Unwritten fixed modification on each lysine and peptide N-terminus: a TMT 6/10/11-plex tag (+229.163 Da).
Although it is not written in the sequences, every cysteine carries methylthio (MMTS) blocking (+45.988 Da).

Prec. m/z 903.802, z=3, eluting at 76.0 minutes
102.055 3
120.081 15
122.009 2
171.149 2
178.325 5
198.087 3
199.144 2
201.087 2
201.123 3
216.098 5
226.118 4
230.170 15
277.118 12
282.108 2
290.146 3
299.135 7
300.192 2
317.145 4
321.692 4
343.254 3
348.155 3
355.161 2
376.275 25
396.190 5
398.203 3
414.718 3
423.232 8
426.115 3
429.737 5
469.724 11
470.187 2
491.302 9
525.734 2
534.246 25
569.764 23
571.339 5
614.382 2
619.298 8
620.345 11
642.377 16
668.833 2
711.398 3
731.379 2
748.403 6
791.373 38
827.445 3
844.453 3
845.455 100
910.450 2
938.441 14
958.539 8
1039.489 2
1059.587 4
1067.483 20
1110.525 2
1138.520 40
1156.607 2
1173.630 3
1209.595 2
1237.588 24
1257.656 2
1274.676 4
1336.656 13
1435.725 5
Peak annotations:
376.275: y1 +K
491.302: y2 +D
620.345: y3 +E
748.403: y4 +Q
845.455: y5 +P
423.232: y5^2
958.539: y6 +I
1059.587: y7 +T
1173.630: y8 +N
1274.676: y9 +T
343.254: b1 +I
571.339: b3 +NN
642.377: b4 +A
791.373: b5 +C
938.441: b6 +F
1067.483: b7 +E
1138.520: b8 +A
1237.588: b9 +V
1336.656: b10 +V
1435.725: b11 +V
731.379: y4-17
827.445: y5-18
414.718: y5-17^2
1156.607: y8-17
1257.656: y9-17
614.382: a4
910.450: a6
1039.489: a7
1110.525: a8
1209.595: a9
171.149: internal VV-28
198.087: internal TN-18
199.144: internal VV
201.087: internal EA
201.123: internal VT
216.098: internal TN
226.118: internal PQ
277.118: internal FE
299.135: internal TNT-18
300.192: internal VVT
317.145: internal TNT
348.155: internal FEA
355.161: internal PQE
426.115: internal CFE
470.187: internal PQED
102.055: imm E
120.081: imm F
230.170: cleaved tag
Match: INNACFEAVVVTNTIPQEDK
Conf.: 0.99
Molecular formula: C112[13C]8H195N27[15N]2O37S2
Share of listed intensity explained: 82%
Bond coverage: 18 of 19
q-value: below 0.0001
Precursor neutral mass: 2708.384 Da

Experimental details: Source organism: Mus musculus. Conditions of this sample: strain: C57BL/6J; material: quadriceps muscle; extract: TiO2 phosphopeptide enrichment (acetyl-lysine flow-through); sex: female; mixed groups: young, aged, aged + Corylin, pooled reference. Protease for the digest: trypsin. Measured on Orbitrap Fusion Lumos.